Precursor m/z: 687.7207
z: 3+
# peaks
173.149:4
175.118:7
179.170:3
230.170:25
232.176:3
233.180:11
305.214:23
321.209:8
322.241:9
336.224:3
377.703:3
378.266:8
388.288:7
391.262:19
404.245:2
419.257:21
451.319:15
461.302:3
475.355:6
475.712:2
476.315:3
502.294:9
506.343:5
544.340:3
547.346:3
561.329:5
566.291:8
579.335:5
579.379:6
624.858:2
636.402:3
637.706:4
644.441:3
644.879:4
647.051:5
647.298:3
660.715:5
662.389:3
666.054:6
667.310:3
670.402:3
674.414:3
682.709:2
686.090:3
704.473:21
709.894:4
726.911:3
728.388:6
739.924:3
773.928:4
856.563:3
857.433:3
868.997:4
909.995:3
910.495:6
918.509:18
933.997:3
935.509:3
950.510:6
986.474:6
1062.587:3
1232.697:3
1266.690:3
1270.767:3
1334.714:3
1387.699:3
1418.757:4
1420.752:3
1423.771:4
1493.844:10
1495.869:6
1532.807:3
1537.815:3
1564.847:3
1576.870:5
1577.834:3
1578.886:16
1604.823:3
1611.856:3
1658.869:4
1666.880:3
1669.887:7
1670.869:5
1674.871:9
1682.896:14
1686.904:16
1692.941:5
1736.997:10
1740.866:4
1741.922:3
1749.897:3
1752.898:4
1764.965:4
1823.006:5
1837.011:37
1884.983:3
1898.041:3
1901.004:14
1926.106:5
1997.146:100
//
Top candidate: (tmtpro)-NM(ox)PEEEK(tmtpro)QK(tmtpro), probability 0.90
Elemental formula: C70[13C]21H152N16[15N]6O28S; Calculated monoisotopic mass: 2060.1394 Da; Precursor mass error: +0.4 ppm; Explained intensity: 20%; Protein match: Tetratricopeptide repeat protein 1 (Ttc1, Q91Z38); Organism: Mus musculus; Residues the ladder does not order: P3-E6
Peak assignments: y1 451.319, y2 579.379, y3(2+) 506.343, y7 1495.869, b1 419.257, b2 566.291, y7-NH3(2+) 739.924, y8-CH4SO 1578.886, b2-CH4SO 502.294, b4-CH4SO 728.388, b5-CH4SO 857.433, b6-CH4SO 986.474, a1 391.262, intact tag 305.214

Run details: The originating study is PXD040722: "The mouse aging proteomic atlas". The specimen is from Mus musculus. Sample conditions: strain: C57BL/6J; genotype: wild type; mixed in run: ages 6, 15, 24 and 30 months. The protease here was trypsin. The data come from Orbitrap Fusion Lumos.